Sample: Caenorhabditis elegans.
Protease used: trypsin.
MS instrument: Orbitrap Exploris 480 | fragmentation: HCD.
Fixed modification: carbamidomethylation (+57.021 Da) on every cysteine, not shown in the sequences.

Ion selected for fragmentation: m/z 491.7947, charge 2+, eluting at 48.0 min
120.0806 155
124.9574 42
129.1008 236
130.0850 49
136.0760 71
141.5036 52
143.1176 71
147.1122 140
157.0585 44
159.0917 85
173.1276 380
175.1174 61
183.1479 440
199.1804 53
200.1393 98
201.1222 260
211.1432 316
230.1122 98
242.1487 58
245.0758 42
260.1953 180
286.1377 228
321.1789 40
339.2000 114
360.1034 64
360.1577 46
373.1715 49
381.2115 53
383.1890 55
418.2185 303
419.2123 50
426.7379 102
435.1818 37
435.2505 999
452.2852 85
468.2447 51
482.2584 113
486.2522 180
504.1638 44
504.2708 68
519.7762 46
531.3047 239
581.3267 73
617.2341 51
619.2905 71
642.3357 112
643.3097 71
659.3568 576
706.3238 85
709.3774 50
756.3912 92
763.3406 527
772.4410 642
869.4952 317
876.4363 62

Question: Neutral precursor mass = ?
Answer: 981.575 Da; that is (m/z − 1.00728) times 2.

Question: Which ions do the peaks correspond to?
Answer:
175.1174 y1 +R
418.2185 y3 +GW
531.3047 y4 +L
659.3568 y5 +Q
772.4410 y6 +L
869.4952 y7 +P
435.2505 y7++
211.1432 b2 +LP
452.2852 b4 +LQ
642.3357 y5-NH3
426.7379 y7-NH3++
183.1479 a2
242.1487 internal-LQ
339.2000 internal-PLQ
159.0917 Imm-W

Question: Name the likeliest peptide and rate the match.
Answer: LPLQLGWR
Probability correct: 99%

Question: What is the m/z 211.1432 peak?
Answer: The peak at m/z 211.1432 belongs to b2, i.e. the first 2 residues (LP), charge 1+.

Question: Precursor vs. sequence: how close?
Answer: Referenced to the computed m/z of 491.7953, the error is -1.2 ppm.